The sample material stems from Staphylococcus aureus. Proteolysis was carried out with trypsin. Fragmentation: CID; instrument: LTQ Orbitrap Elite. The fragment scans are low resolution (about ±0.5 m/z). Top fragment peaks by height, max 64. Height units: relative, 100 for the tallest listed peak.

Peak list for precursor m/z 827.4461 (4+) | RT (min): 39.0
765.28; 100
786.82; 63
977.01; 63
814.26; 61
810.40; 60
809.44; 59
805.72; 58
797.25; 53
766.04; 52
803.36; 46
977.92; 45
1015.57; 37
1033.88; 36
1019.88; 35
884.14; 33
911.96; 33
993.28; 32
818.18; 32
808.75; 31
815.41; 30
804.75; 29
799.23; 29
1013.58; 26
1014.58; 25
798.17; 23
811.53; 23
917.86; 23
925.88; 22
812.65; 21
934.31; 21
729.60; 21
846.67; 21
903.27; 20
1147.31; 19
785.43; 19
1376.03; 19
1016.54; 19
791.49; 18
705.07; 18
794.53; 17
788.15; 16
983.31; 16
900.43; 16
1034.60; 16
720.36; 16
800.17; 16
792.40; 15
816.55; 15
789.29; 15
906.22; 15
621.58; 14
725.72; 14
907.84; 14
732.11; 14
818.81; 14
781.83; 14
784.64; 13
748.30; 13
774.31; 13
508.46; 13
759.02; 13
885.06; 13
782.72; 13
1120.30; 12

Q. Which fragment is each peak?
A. 1013.58 y9 | 925.88 y16++ | 983.31 y17++ +D | 1033.88 y18++ +T | 810.40 y21+++ +HPE | 900.43 y23+++ +IR | 977.01 y25+++ +ET | 1019.88 y26+++ +K | 1015.57 b8 | 621.58 b10++ +PE | 729.60 b12++ +TD | 808.75 b20+++ | 884.14 b22+++ +LI | 1376.03 b23++ +T | 508.46 b8++ or b4 | 1016.54 b8 13C

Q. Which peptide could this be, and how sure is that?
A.
#1 YSKETIRHPETDEIIIRPDELITPEIAK (99%)

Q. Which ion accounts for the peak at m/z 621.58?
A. m/z 621.58: b10++, the first 10 residues (YSKETIRHPE), charge 2+.